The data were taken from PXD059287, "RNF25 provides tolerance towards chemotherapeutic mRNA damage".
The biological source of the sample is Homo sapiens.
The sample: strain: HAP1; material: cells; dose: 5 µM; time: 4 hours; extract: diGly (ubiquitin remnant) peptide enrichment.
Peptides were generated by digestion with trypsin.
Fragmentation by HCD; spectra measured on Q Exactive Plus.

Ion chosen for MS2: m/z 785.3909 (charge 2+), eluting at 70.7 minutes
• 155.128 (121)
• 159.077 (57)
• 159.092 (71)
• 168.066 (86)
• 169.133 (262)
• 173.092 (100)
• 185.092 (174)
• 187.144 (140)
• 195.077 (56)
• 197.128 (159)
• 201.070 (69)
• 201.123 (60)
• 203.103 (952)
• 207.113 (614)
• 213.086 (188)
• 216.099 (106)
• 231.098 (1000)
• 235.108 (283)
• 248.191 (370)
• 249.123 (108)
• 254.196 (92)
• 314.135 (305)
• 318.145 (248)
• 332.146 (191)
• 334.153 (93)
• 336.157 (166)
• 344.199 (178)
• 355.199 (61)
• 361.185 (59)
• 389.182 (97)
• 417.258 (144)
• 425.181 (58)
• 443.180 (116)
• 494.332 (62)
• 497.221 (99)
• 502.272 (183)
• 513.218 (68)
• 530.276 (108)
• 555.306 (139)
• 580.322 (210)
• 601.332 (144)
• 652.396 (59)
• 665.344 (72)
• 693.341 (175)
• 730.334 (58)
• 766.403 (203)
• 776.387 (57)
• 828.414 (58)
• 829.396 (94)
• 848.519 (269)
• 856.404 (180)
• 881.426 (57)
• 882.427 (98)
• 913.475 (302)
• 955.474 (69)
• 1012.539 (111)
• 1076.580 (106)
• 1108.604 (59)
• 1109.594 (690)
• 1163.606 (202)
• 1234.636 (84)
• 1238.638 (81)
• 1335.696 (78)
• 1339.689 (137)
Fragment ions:
155.128 y1+
159.092 W immonium
169.133 internal-PV-CO
197.128 internal-PV
203.103 a2+
213.086 b2-H2O+
231.098 b2+
254.196 y2+
314.135 b3-H2O+
332.146 b3+
334.153 internal-FW
344.199 internal-PVF
417.258 y3+
443.180 b4-H2O+
497.221 internal-FWY
513.218 internal-WYY
530.276 internal-PVFW
555.306 y8++
580.322 y4+
693.341 internal-PVFWY
766.403 y5+
776.387 prec-H2O++
856.404 internal-PVFWYY
913.475 y6+
1012.539 y7+
1109.594 y8+
1238.638 y9+
1339.689 y10+
Possible identities: {"TETEPVFWYYVK[Label:13C(6)15N(2)]": "high"}
PTMs: a heavy SILAC label on K12 | Error: +1.9 ppm | Bond coverage: 10 of 11 | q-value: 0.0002 | From protein: Sorting nexin-29 (SNX29, Q8TEQ0) | Position in protein: 80-91 | Species: Homo sapiens | Measured neutral mass: 1568.767 Da | Order taken from the database: T1-E2